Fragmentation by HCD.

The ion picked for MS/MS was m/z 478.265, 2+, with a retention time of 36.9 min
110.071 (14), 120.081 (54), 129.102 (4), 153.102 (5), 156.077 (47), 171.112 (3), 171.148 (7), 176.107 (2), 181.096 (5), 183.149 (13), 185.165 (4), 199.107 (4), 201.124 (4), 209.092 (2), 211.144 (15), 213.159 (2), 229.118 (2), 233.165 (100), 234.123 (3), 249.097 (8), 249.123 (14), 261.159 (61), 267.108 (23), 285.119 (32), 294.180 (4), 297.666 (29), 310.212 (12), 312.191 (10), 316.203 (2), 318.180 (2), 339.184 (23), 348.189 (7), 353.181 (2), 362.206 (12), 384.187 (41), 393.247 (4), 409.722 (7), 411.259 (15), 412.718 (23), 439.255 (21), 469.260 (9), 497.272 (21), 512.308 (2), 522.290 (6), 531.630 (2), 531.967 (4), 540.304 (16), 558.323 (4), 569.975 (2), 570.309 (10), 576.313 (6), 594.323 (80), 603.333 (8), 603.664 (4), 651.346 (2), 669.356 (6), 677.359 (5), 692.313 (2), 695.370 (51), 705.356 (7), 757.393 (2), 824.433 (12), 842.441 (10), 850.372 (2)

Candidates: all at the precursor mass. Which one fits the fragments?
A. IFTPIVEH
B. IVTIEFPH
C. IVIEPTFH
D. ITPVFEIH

It is A, IFTPIVEH.

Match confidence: high
Identified fragments:
m/z 156.077: y1
m/z 285.119: y2
m/z 384.187: y3
m/z 497.272: y4
m/z 594.323: y5
m/z 297.666: y5 2+
m/z 695.370: y6
m/z 348.189: y6 2+
m/z 842.441: y7
m/z 261.159: b2
m/z 362.206: b3
m/z 267.108: y2-H2O
m/z 576.313: y5-H2O
m/z 677.359: y6-H2O
m/z 339.184: y6-H2O 2+
m/z 824.433: y7-H2O
m/z 412.718: y7-H2O 2+
m/z 233.165: a2
m/z 469.260: precursor-H2O 2+
m/z 171.112: internal TP-CO
m/z 181.096: internal TP-H2O
m/z 183.149: internal PI-CO
m/z 185.165: internal IV-CO
m/z 199.107: internal TP
m/z 201.124: internal VE-CO
m/z 211.144: internal PI
m/z 213.159: internal IV
m/z 229.118: internal VE
m/z 249.123: internal FT
m/z 294.180: internal TPI-H2O
m/z 310.212: internal PIV
m/z 312.191: internal TPI
m/z 411.259: internal TPIV
m/z 439.255: internal PIVE
m/z 110.071: immonium H
m/z 120.081: immonium F